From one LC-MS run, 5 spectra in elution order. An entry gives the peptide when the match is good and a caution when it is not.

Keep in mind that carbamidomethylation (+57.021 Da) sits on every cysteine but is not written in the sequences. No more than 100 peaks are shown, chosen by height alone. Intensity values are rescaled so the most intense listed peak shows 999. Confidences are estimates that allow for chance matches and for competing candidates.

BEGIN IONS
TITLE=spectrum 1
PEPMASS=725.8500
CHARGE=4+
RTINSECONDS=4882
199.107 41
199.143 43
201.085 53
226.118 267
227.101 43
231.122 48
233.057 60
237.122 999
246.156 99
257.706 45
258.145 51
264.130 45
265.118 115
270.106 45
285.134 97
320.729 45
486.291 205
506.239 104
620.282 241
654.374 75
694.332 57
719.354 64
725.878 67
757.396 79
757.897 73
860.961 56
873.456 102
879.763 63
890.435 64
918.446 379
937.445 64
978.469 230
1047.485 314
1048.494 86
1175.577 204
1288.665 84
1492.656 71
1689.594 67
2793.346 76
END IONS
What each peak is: 246.156 y2 +AR, 506.239 y4 +ME, 620.282 y5 +N, 918.446 y8 +GLQ, 1047.485 y9 +E, 1175.577 y10 +K, 1288.665 y11 +L, 757.396 y13^2 +PQ, 265.118 b2 +TY, 237.122 a2, 226.118 PQ internal, 258.145 KE internal, 757.897 y13^2 isotope, 1048.494 y9 isotope
Plausible peptides:
  TYEEGLKHEAN[Deamidated]NPQLKEGLQNMEAR | 0.45
  TYEEGLKHEANN[Deamidated]PQLKEGLQNMEAR | 0.40
Too few site-determining ions to place the modification firmly.
Source protein: Stress-induced-phosphoprotein 1 (STIP1, P31948)
Species: Homo sapiens
Neutral mass: 2899.371 Da

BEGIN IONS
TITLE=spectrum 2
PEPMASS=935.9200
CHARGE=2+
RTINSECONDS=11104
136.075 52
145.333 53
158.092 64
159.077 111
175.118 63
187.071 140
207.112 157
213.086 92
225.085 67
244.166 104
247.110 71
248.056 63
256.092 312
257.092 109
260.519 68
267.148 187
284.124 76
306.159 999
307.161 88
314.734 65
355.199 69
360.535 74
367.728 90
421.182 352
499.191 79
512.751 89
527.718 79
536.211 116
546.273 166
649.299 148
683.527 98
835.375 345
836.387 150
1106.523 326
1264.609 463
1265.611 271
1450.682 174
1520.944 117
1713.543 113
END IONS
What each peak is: 175.118 y1 +R, 306.159 y2 +M, 421.182 y3 +D, 536.211 y4 +D, 649.299 y5 +L, 835.375 y6 +W, 1106.523 y9 +GTI, 1264.609 y11 +GT, 1450.682 y13 +GQ[Deamidated], 187.071 b2 +DA, 158.092 y1-17, 256.092 b3-18, 159.077 a2, 307.161 y2 isotope, 1265.611 y11 isotope
Plausible peptides:
  DASFGQ[Deamidated]GTGTIWLDDMR | 0.60
  DASFGQGTGTIWLDDMR as its M+1 isotope | 0.40
Deamidation and a 13C precursor both add about 1 Da.
Source protein: Scavenger receptor cysteine-rich type 1 protein M160 (CD163L1, Q9NR16)
Species: Homo sapiens
Neutral mass: 1869.825 Da

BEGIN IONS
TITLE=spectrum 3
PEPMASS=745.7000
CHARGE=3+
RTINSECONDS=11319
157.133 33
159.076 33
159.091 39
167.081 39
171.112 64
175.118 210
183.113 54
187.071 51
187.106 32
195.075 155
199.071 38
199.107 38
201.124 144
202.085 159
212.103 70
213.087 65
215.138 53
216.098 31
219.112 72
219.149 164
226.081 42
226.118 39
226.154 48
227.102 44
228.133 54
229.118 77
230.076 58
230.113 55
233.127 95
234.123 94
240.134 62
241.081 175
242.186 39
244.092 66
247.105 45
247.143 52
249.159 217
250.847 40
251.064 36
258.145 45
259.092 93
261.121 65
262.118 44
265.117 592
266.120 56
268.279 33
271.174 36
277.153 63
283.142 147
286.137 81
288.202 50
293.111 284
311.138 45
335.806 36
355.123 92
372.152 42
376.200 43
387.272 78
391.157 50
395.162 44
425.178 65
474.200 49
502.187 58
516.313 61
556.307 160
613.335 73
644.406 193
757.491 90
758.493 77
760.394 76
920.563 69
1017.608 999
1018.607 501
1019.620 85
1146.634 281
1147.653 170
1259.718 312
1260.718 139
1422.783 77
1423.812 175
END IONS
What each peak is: 175.118 y1 +R, 288.202 y2 +I, 387.272 y3 +V, 516.313 y4 +E, 644.406 y5 +K, 757.491 y6 +L, 920.563 y7 +Y, 1017.608 y8 +P, 1146.634 y9 +E, 1259.718 y10 +L, 1422.783 y11 +Y, 293.111 b2 +YE, 271.174 y2-17, 265.117 a2, 199.107 EP-28 internal, 201.124 EV-28 internal, 227.102 EP internal, 229.118 EV internal, 233.127 PY-28 internal, 240.134 KE-18 internal, 241.081 EE-18 internal, 242.186 LK internal, 249.159 YL-28 internal, 258.145 KE internal, 259.092 EE internal, 261.121 PY internal, 277.153 YL internal, 283.142 FY-28 internal, 311.138 FY internal, 266.120 a2 isotope, 758.493 y6 isotope, 1018.607 y8 isotope, 1260.718 y10 isotope
Plausible peptides:
  YEEEN[Deamidated]FYLEPYLKEVIR | 0.85
  YEEENFYLEPYLKEVIR as its M+1 isotope | 0.15
Deamidation and a 13C precursor both add about 1 Da.
Modified residues: deamidation on N5
Cleavages seen: 12 of 16
Source protein: Cytochrome b-c1 complex subunit 7 (UQCRB, P14927)
Species: Homo sapiens
Neutral mass: 2234.078 Da

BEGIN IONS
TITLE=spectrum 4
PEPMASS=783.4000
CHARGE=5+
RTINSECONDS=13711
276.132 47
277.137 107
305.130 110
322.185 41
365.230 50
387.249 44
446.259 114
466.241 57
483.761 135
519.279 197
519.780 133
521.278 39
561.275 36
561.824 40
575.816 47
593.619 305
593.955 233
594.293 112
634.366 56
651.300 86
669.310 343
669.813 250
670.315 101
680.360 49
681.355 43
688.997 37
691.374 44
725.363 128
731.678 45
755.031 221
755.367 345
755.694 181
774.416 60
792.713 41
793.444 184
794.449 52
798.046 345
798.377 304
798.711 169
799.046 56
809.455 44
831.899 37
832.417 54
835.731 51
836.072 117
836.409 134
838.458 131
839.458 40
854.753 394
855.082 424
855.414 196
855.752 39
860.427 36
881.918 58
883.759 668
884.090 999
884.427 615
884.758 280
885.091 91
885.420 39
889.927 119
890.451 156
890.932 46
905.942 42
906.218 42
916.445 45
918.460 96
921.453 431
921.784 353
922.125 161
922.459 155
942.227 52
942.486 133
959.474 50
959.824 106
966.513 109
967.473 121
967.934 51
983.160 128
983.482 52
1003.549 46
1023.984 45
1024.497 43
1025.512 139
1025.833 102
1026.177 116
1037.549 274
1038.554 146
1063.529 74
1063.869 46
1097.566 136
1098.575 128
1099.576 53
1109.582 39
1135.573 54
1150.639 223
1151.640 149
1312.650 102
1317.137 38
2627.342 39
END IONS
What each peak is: 466.241 y3 +YQR, 561.275 y8^2, 669.310 y10^2 +SE, 889.927 y14^2, 593.619 y14^3, 755.031 y19^3, 798.046 y20^3 +E, 835.731 y21^3 +I, 854.753 y22^3 +G, 883.759 y23^3 +S, 921.453 y24^3 +I, 1025.512 y27^3 +QAL, 276.132 b3 +FGA, 725.363 b7, 838.458 b8 +I, 966.513 b9 +Q, 483.761 b9^2, 1037.549 b10 +A, 519.279 b10^2, 1150.639 b11 +L, 575.816 b11^2, 1023.984 y17-17^2, 322.185 LAH internal, 519.780 b10^2 isotope, 593.955 y14^3 isotope, 594.293 y14^3 2nd isotope, 669.813 y10^2 isotope, 670.315 y10^2 2nd isotope, 755.367 y19^3 isotope, 798.377 y20^3 isotope, 798.711 y20^3 2nd isotope, 799.046 y20^3 3rd isotope, 836.072 y21^3 isotope, 836.409 y21^3 2nd isotope, 839.458 b8 isotope, 855.082 y22^3 isotope, 855.414 y22^3 2nd isotope, 855.752 y22^3 3rd isotope, 884.090 y23^3 isotope, 884.427 y23^3 2nd isotope, 884.758 y23^3 3rd isotope, 921.784 y24^3 isotope, 922.125 y24^3 2nd isotope, 922.459 y24^3 3rd isotope, 1038.554 b10 isotope, 1151.640 b11 isotope
Plausible peptides:
  FGAQLAHIQALISGIEAQLGDVRADSERQNQEYQR as its M+1 isotope | 0.90
Modified residues: none
Cleavages seen: 15 of 34
Source protein: Keratin, type I cytoskeletal 19 (KRT19, P08727)
Species: Homo sapiens
Neutral mass: 3911.964 Da (M+1 peak)

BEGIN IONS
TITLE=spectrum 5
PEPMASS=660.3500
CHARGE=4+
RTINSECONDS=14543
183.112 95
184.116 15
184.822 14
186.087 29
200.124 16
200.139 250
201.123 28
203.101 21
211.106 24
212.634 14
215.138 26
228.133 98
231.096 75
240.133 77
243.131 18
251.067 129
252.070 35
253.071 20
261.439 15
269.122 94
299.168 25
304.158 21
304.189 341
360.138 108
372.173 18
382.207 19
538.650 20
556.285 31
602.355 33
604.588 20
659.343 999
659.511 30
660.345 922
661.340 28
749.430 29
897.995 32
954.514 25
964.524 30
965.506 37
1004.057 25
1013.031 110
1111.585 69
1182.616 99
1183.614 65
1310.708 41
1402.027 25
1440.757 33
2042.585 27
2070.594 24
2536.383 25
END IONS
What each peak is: 304.158 y2 +ER, 602.355 y5 +GKL, 749.430 y6 +F, 964.524 y8 +SQ, 1111.585 y9 +F, 556.285 y9^2, 1182.616 y10 +A, 1310.708 y11 +K, 897.995 y15^2, 1013.031 y17^2 +TE, 228.133 b2 +NL, 299.168 b3 +A, 200.124 y3-18^2, 211.106 b2-17, 200.139 a2, 360.138 TEE internal, 372.173 EEI internal, 1183.614 y10 isotope
Plausible peptides:
  NLANTVTEEILEKAFSQFGKLER as its M+1 isotope | 0.75
  NLAN[Deamidated]TVTEEILEKAFSQFGKLER | 0.15
Deamidation and a 13C precursor both add about 1 Da.
Source protein: Heterogeneous nuclear ribonucleoprotein Q (SYNCRIP, O60506)
Species: Homo sapiens
Neutral mass: 2637.371 Da (M+1 peak)

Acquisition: The analysed material came from Homo sapiens. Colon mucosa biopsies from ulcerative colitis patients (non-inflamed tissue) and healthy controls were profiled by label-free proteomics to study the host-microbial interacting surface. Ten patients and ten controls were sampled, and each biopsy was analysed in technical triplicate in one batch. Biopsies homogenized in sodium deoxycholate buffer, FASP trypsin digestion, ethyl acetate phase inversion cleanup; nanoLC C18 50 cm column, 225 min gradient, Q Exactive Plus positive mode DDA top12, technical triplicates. Sample details: material: colon mucosa biopsy (sigmoid); clinical group: ulcerative colitis (non-inflamed tissue); method: nanoLC C18, Q Exactive Plus, positive DDA, label-free. enzyme=trypsin. Frag. method: HCD.